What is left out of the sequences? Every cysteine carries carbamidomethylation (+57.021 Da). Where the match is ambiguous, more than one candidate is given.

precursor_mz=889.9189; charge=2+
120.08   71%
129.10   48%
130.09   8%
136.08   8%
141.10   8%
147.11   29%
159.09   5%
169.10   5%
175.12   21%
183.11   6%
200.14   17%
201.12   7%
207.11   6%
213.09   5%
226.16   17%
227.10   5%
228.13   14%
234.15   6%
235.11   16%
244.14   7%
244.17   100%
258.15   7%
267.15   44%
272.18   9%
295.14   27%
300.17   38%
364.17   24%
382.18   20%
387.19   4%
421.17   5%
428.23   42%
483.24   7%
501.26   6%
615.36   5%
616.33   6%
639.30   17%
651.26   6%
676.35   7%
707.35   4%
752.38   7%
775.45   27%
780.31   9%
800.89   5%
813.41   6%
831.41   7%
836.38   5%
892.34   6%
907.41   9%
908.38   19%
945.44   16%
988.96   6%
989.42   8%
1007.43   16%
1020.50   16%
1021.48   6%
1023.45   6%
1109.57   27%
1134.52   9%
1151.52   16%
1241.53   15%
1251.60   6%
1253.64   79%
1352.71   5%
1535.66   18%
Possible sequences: {"FFSFVQEYDEKDPK": "near certain, 99%"}
Precursor error: +1.9 ppm | Matched intensity: 43% | Protein's organism: Arabidopsis thaliana
Identified fragments: 120.08 is immonium F | 129.10 is y1-H2O | 130.09 is y1-NH3 | 136.08 is immonium Y | 147.11 is y1 | 226.16 is y2-H2O | 244.17 is y2 | 267.15 is a2 | 295.14 is b2 | 364.17 is b3-H2O | 382.18 is b3 | 421.17 is QEY internal | 616.33 is y5 | 1023.45 is y8 | 1151.52 is y9 | 1535.66 is b12

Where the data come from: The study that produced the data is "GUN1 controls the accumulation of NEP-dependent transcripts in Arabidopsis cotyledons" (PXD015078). The biological source of the sample is Arabidopsis thaliana. Recorded for this sample: strain: Col-0; genotype: wild type; material: seedlings (cotyledons); treatment: none (no lincomycin); time: 6 days after sowing; extract: soluble protein fraction. The protein sample was treated with trypsin for digestion. Instrument for these spectra: Q Exactive.